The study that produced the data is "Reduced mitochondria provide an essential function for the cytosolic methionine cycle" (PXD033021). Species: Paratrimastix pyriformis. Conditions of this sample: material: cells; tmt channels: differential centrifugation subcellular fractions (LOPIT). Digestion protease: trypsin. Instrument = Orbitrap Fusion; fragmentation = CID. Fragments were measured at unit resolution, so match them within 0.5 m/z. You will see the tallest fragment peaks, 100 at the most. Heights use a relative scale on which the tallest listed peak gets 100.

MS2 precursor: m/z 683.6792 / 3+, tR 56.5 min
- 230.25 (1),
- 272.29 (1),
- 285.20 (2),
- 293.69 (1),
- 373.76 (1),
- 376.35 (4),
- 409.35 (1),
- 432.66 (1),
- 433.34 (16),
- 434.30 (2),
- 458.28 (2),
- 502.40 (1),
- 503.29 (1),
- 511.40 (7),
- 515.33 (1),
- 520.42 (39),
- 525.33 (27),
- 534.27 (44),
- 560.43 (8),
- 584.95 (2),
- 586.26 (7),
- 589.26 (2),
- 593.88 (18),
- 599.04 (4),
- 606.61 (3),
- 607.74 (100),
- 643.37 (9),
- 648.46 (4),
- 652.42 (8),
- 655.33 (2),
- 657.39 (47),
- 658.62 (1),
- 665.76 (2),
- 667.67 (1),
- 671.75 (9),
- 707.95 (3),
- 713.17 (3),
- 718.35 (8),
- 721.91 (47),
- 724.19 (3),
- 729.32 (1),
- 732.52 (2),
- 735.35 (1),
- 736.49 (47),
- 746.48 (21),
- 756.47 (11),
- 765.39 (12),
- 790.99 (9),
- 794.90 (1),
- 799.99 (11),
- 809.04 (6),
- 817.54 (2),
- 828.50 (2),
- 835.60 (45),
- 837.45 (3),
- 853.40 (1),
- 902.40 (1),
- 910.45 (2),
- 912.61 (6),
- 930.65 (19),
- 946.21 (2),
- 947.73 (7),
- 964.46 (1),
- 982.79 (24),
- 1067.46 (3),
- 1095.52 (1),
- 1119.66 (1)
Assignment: [TMT6plex]-NNGAC[Carbamidomethyl]PSHFVESSGK[TMT6plex] - 0.99
Theoretical neutral mass: 2048.0151 Da | Precursor error: +0.3 ppm | Matched intensity: 81% | Cleavages seen: 10 of 14 | Protein match: 40S ribosomal protein S19-1 (PAPYR_9405, A0ABQ8UC38) | Measured neutral mass: 2048.016 Da
Explained peaks:
ion	m/z
y1	376.35
y2	433.34
y2 isotope	434.30
y3	520.42
b8^2	534.27
y8^2	560.43
b4	586.26
b9-18^2	599.04
b9^2 or y4	607.74
y10-18^2	643.37
b10-18^2	648.46
y10^2	652.42
b10^2	657.39
b11-18^2	713.17
a5 or y5-18	718.35
b11^2	721.91
y5	736.49
b5	746.48
b12-18^2	756.47
b12^2	765.39
b13-18^2	799.99
b13^2	809.04
b14-18^2	828.50
y6	835.60
b14^2	837.45
b7-18	912.61
b7	930.65
y7	982.79
b8	1067.46